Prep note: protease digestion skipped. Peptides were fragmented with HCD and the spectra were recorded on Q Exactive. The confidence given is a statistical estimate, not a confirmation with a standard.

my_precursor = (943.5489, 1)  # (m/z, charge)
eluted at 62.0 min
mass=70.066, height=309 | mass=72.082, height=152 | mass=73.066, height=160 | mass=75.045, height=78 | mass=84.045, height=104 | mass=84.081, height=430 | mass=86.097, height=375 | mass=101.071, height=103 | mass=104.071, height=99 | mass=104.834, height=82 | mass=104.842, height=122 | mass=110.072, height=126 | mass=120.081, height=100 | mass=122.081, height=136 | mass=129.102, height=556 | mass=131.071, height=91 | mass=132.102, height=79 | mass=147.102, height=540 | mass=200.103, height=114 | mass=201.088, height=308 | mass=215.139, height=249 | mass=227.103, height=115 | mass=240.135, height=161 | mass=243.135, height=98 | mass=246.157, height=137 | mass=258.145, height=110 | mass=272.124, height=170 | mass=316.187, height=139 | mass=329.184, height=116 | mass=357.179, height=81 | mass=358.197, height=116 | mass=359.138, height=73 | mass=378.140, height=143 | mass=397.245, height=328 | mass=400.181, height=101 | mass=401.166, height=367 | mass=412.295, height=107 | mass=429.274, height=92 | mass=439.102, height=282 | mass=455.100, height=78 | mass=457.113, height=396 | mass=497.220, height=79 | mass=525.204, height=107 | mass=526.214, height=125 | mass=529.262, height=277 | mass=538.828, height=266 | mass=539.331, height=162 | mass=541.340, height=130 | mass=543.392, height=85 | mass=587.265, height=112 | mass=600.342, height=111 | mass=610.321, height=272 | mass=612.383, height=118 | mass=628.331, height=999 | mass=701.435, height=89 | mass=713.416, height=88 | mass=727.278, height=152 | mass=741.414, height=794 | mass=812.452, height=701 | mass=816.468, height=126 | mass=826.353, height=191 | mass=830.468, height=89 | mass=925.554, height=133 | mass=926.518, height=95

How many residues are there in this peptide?
9 residues in total.

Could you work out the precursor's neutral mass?
Multiplying (m/z − 1.00728) by 1 gives a neutral mass of 942.542 Da.

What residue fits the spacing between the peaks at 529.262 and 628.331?
It works out to 99.069, which fits valine (V) (residue mass 99.068).

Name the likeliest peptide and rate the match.
AEAEKVLAL
Estimated confidence: 0.95

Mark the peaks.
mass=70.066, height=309 ? | mass=72.082, height=152 V immonium | mass=73.066, height=160 ? | mass=75.045, height=78 ? | mass=84.045, height=104 E-H2O immonium | mass=84.081, height=430 K-NH3 immonium | mass=86.097, height=375 L/I immonium | mass=101.071, height=103 ? | mass=104.071, height=99 ? | mass=104.834, height=82 ? | mass=104.842, height=122 ? | mass=110.072, height=126 ? | mass=120.081, height=100 ? | mass=122.081, height=136 ? | mass=129.102, height=556 ? | mass=131.071, height=91 ? | mass=132.102, height=79 y1 | mass=147.102, height=540 ? | mass=200.103, height=114 ? | mass=201.088, height=308 b2 | mass=215.139, height=249 ? | mass=227.103, height=115 ? | mass=240.135, height=161 ? | mass=243.135, height=98 ? | mass=246.157, height=137 ? | mass=258.145, height=110 ? | mass=272.124, height=170 b3 | mass=316.187, height=139 ? | mass=329.184, height=116 AEK internal | mass=357.179, height=81 ? | mass=358.197, height=116 ? | mass=359.138, height=73 ? | mass=378.140, height=143 ? | mass=397.245, height=328 ? | mass=400.181, height=101 ? | mass=401.166, height=367 b4 | mass=412.295, height=107 KVLA internal | mass=429.274, height=92 ? | mass=439.102, height=282 ? | mass=455.100, height=78 ? | mass=457.113, height=396 ? | mass=497.220, height=79 ? | mass=525.204, height=107 ? | mass=526.214, height=125 ? | mass=529.262, height=277 b5 | mass=538.828, height=266 ? | mass=539.331, height=162 ? | mass=541.340, height=130 ? | mass=543.392, height=85 y5 | mass=587.265, height=112 ? | mass=600.342, height=111 ? | mass=610.321, height=272 b6-H2O | mass=612.383, height=118 ? | mass=628.331, height=999 b6 | mass=701.435, height=89 ? | mass=713.416, height=88 a7 | mass=727.278, height=152 ? | mass=741.414, height=794 b7 | mass=812.452, height=701 b8 | mass=816.468, height=126 ? | mass=826.353, height=191 ? | mass=830.468, height=89 ? | mass=925.554, height=133 ? | mass=926.518, height=95 prec-NH3

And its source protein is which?
Plectin (PLEC, Q15149), residues 1182 to 1190.